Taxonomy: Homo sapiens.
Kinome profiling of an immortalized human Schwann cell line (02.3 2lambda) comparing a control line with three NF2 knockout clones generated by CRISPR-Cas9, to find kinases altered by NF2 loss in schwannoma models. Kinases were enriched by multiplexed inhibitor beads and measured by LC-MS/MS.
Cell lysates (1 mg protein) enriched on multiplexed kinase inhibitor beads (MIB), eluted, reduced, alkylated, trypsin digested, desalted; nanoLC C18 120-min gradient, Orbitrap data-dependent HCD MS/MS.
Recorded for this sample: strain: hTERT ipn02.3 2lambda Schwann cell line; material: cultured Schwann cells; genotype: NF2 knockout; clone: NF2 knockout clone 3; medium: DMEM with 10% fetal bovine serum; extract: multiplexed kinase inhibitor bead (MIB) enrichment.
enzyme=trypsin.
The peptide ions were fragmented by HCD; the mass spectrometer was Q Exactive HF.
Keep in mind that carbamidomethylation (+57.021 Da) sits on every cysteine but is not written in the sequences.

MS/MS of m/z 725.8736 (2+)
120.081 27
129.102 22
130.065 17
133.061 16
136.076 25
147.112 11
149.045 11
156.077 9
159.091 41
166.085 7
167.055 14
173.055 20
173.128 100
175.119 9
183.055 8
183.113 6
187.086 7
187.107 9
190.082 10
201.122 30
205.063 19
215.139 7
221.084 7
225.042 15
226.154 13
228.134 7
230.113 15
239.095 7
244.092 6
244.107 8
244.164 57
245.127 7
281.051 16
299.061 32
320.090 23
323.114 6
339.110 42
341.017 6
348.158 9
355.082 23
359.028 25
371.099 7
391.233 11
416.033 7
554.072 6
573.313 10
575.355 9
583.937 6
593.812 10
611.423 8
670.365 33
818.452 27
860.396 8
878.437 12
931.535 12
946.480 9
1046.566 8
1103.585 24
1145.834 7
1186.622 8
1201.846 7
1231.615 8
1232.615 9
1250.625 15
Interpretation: TVM[+15.9949]GDLGWIAFPK
ID confidence: 0.99
Modified residues: oxidation on M3
Share of listed intensity explained: 46%
Taxon: Homo sapiens
Ions assigned: imm F = 120.081; y1-H2O = 129.102; y1 = 147.112; imm W = 159.091; a2 = 173.128; b2-H2O = 183.113; b2 = 201.122; y2-H2O = 226.154; y2 = 244.164; int M[+15.9949]GD = 320.090; b3 = 348.158; y3 = 391.233; y5 = 575.355; y7 = 818.452; y8 = 931.535; y9 = 1046.566; y10 = 1103.585; y11-CH4SO = 1186.622; y11-H2O = 1232.615; y11 = 1250.625